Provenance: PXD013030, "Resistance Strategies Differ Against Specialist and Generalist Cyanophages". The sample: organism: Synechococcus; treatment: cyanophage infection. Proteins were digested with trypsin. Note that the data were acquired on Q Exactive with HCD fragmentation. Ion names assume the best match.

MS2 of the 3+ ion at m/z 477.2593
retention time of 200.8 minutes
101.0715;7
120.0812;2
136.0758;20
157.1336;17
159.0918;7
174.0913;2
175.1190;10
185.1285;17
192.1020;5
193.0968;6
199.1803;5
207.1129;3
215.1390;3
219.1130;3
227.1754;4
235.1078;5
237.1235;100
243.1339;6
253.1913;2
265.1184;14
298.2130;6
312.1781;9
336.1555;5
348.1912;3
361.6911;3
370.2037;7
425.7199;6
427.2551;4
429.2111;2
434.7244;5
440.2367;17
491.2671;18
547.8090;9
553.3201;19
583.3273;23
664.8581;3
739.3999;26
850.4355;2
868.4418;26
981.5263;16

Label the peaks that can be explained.
ion	m/z
y1	175.1190
y2	312.1781
y3	440.2367
y4	553.3201
y5	739.3999
y5++	370.2037
y6	868.4418
y6++	434.7244
y7	981.5263
y7++	491.2671
y8++	547.8090
y9++	583.3273
y10++	664.8581
b2	265.1184
b3	336.1555
y5-NH3++	361.6911
y6-H2O	850.4355
y6-H2O++	425.7199
a2	237.1235
internal AL-CO	157.1336
internal AL	185.1285
internal LL-CO	199.1803
internal YA-CO	207.1129
internal LE-CO	215.1390
internal LL	227.1754
internal YA	235.1078
internal LE	243.1339
internal ALL	298.2130
internal YAL	348.1912
internal ALLE	427.2551
internal LEW	429.2111
immonium Q	101.0715
immonium Y	136.0758
immonium W	159.0918

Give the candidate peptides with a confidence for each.
TYALLEWLQHR - high

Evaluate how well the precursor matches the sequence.
Error +3.3 ppm vs. calculated m/z 477.2577.